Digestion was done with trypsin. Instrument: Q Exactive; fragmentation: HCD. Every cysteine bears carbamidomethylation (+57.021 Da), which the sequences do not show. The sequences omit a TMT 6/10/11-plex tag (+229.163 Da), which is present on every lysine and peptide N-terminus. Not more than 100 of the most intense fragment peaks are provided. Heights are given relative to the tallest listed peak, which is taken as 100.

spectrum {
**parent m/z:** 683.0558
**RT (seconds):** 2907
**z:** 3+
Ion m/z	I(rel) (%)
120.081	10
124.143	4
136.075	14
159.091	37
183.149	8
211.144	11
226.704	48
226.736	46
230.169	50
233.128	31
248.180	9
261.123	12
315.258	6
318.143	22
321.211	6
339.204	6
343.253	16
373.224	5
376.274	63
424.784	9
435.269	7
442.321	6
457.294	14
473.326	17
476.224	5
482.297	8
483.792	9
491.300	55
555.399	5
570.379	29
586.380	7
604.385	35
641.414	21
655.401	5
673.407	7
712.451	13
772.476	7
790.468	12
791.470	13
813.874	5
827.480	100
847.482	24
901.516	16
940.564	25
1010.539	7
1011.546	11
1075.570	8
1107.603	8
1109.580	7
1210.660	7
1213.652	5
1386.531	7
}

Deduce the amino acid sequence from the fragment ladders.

The neutral mass is 2046.146 Da for the 3+ precursor at m/z 683.0558.

y series, read from the C-terminus, starting from water plus a proton (19.018):
y1 376.274: +357.256 = K(+229.16)
y2 491.300: +115.026 = D
y3 604.385: +113.085 = L/I
y4 790.468: +186.083 = W
y5 847.482: +57.014 = G
y6 1010.539: +163.057 = Y
y7 1107.603: +97.064 = P
Subtract the last y ion from the whole peptide (MH+): 939.55 = an unread stretch

b ladder from the N-terminus, baseline proton = 1.007:
b1 343.253: +342.246 = L/I with the terminal +229.16
b? 457.294: +114.041 = perhaps N, or G + G
b? 570.379: +113.085 = L/I
b? 641.414: +71.035 = A
b? 712.451: +71.037 = A
b? 827.480: +115.029 = D
b? 940.564: +113.084 = L/I

These singly charged ions give only part of the sequence: L[114.041]LAADLPYGWLDK. L = Leu or Ile.

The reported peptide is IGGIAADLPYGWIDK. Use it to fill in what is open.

114.041 Da is GG, whose residues add up to 114.043.
The peptide's calculated mass is 2046.156 Da.

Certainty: almost certain
Ion assignments: imm. Y at 136.08 | imm. W at 159.09 | int LP-CO at 183.15 | int LP at 211.14 | cleaved tag at 230.17 | int PY-CO at 233.13 | int PY at 261.12 | a1 at 315.26 | int PYG at 318.14 | b1 at 343.25 | y1 at 376.27 | b3 at 457.29 | y2 at 491.30 | b4 at 570.38 | y3-H2O at 586.38 | y3 at 604.39 | b5 at 641.41 | b6 at 712.45 | y4 at 790.47 | b7 at 827.48 | y5 at 847.48 | b8 at 940.56 | y6 at 1010.54 | y7 at 1107.60